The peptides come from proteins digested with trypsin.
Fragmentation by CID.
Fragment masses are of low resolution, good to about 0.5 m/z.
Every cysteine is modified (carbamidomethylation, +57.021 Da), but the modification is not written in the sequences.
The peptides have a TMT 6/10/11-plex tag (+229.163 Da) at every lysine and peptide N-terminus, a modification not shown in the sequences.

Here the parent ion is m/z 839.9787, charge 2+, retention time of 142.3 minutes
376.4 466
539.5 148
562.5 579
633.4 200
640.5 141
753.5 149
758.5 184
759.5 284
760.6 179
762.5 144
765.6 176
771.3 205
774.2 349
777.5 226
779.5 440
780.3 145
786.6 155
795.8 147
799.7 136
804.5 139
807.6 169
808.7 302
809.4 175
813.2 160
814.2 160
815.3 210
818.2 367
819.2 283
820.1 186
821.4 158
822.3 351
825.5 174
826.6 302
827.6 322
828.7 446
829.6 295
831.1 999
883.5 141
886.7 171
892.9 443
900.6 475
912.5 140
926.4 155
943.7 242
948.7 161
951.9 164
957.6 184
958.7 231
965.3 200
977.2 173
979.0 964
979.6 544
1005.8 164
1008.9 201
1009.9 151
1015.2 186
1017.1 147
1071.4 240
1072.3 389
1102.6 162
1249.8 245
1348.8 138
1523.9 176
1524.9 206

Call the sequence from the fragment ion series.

In neutral form, the 2+ precursor at m/z 839.9787 has a mass of 1677.943 Da.

y series, C-terminal end first, starting from the mass of water plus a proton (19.018):
y1 376.4: +357.4 = K(+229.16)
y2 539.5: +163.1 = Y
y3 640.5: +101.0 = T
y4 753.5: +113.0 = L/I
y5 900.6: +147.1 = F
y7 1102.6: +202.0 = a gap, perhaps A + M, or D + S, or T + T
y8 1249.8: +147.2 = F
y9 1348.8: +99.0 = V
What remains between the final y ion and the whole peptide (MH+)? 330.2 = T with the terminal +229.16

b series, reading in from the N-terminus, initial value a proton (1.007):
b 779.5: +778.5 = a stretch of undetermined residues
b 926.4: +146.9 = F

Together the steps give TVF[202.0 Da]FLTYK, with each open stretch written as its mass. I and L are not distinguished.

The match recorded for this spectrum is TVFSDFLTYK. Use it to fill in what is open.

SD weighs 202.059, for the gap of 202.0.
The peptide's calculated mass is 1677.938 Da.

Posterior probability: 99%
Interpreted peaks: y1 at 376.4, y2 at 539.5, y3 at 640.5, y4 at 753.5, b5 at 779.5, precursor-H2O^2+ at 831.1, y5-NH3 at 883.5, y5 at 900.6, b6 at 926.4, y7 at 1102.6, y8 at 1249.8, y9 at 1348.8